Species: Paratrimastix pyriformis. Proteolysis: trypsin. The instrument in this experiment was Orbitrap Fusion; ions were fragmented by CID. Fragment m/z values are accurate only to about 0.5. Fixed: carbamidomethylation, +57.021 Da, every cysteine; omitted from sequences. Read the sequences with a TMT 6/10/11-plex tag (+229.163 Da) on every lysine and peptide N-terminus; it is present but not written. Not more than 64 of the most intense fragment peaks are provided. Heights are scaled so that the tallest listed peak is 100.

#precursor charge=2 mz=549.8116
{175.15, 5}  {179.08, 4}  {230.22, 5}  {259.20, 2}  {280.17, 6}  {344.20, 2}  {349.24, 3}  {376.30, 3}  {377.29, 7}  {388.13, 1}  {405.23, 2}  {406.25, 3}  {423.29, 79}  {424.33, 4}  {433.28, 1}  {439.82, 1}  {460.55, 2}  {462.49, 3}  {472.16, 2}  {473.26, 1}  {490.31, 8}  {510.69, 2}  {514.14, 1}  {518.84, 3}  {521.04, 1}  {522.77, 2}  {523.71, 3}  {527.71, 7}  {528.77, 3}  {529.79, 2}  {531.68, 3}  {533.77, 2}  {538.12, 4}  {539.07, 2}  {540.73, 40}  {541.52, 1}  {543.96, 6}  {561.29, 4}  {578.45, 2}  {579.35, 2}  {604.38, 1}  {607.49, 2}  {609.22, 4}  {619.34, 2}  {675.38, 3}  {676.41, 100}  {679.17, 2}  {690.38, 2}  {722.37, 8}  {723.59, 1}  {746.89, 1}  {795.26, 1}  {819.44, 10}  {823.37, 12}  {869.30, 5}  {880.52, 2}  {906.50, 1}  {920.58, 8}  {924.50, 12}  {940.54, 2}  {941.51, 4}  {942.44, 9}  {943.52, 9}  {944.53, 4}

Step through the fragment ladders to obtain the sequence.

The precursor m/z of 549.8116 at charge 2+ translates to a neutral mass of 1097.609 Da.

y fragments, read from the C-terminus, starting with one water and one proton (19.018):
y1 175.15: +156.13 = R
y3 423.29: +248.14 = a mass that would fit F + T, or M(+15.99) + T
y4 538.12: +114.83 = D
y5 609.22: +71.10 = A
y6 722.37: +113.15 = L/I
Subtracting the last y ion from MH+: 376.25 = F with the terminal +229.16

The b series goes from the N-terminus, and its starting value is a proton (1.007):
b1 377.29: +376.28 = F with the terminal +229.16
b2 490.31: +113.02 = L/I
b3 561.29: +70.98 = A
b4 676.41: +115.12 = D
b5 823.37: +146.96 = F
b6 924.50: +101.13 = T
Spacing between the final b ion and MH+ minus water: 156.11 = R

The matched peptide is FLADFTR, calculated mass 1097.607 Da. Note that the steps do not separate L from I.

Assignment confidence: 99%
Interpreted peaks:
| m/z | ion |
|---|---|
| 175.15 | y(1) |
| 259.20 | y(2)-NH3 |
| 349.24 | a(1) |
| 377.29 | b(1) |
| 405.23 | y(3)-H2O |
| 406.25 | y(3)-NH3 |
| 423.29 | y(3) |
| 424.33 | y(3) M+1 |
| 490.31 | b(2) |
| 538.12 | y(4) |
| 539.07 | y(4) M+1 |
| 540.73 | prec-H2O^2 |
| 561.29 | b(3) |
| 609.22 | y(5) |
| 676.41 | b(4) |
| 722.37 | y(6) |
| 823.37 | b(5) |
| 924.50 | b(6) |